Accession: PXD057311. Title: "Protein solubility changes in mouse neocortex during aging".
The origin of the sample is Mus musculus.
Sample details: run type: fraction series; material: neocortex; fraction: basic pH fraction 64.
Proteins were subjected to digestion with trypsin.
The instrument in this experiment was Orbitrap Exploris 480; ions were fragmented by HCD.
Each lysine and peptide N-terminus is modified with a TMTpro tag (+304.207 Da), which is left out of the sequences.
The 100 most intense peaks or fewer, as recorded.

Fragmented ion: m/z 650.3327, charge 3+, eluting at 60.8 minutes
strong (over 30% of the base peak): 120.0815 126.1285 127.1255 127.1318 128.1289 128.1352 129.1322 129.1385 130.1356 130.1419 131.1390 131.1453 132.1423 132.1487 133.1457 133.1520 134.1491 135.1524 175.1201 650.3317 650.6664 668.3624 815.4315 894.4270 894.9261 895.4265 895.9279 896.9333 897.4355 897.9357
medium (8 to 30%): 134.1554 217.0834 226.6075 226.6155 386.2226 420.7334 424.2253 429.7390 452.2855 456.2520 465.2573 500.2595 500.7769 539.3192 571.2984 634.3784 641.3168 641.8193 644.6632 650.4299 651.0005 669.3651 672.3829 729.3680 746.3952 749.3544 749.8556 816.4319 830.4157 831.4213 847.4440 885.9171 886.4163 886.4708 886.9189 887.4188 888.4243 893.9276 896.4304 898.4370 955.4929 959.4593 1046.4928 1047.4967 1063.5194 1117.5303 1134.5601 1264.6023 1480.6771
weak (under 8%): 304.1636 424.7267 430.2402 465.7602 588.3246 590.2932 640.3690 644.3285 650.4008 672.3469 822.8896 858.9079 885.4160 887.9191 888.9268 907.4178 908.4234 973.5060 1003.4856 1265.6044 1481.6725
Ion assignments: y(1)+ at 175.1201, y(2)+ at 304.1636, y(5)+ at 588.3246, y(7)+ at 746.3952, y(8)+ at 847.4440, y(8)++ at 424.2253, y(10)+ at 1063.5194, y(11)+ at 1134.5601, y(12)++ at 641.3168, y(14)++ at 749.3544, b(1)+ at 452.2855, b(2)+ at 539.3192, b(3)+ at 668.3624, b(4)+ at 815.4315, b(5)+ at 886.4708, b(6)+ at 973.5060, y(4)-NH3+ at 500.2595, y(5)-NH3+ at 571.2984, y(6)-NH3+ at 672.3469, y(7)-NH3+ at 729.3680, y(8)-NH3+ at 830.4157, y(9)-NH3+ at 959.4593, y(10)-NH3+ at 1046.4928, y(11)-NH3+ at 1117.5303, y(12)-NH3+ at 1264.6023, y(14)-NH3+ at 1480.6771, b(6)-H2O+ at 955.4929, a(3)+ at 640.3690, parent-H2O+++ at 644.3285, parent+++ at 650.3317, int SE at 217.0834, immonium F at 120.0815, reporter at 126.1285, reporter at 127.1255, reporter at 127.1318, reporter at 128.1289, reporter at 128.1352, reporter at 129.1322, reporter at 129.1385, reporter at 130.1356, reporter at 130.1419, reporter at 131.1390, reporter at 131.1453, reporter at 132.1423, reporter at 132.1487, reporter at 133.1457, reporter at 133.1520, reporter at 134.1491, reporter at 134.1554, reporter at 135.1524, y(8)++ 13C at 424.7267, y(12)++ 13C at 641.8193, parent-H2O+++ 13C at 644.6632, parent+++ 13C at 650.6664, parent+++ 13C2 at 651.0005, b(3)+ 13C at 669.3651, y(14)++ 13C at 749.8556, b(4)+ 13C at 816.4319, y(8)-NH3+ 13C at 831.4213, y(10)-NH3+ 13C at 1047.4967, y(12)-NH3+ 13C at 1265.6044, y(14)-NH3+ 13C at 1481.6725
Putative peptide: FSEFASETGTAGRER - 0.99
Modified residues: only the fixed ones
Calculated monoisotopic mass: 1947.9611 Da
Share of listed intensity explained: 71%
Protein: Spectrin beta chain (Sptbn4, Q8VIE5)
Location: 1765-1779
Organism: Mus musculus
Neutral mass: 1947.976 Da
Residues whose order the peaks leave open: G9-T10, A11-R13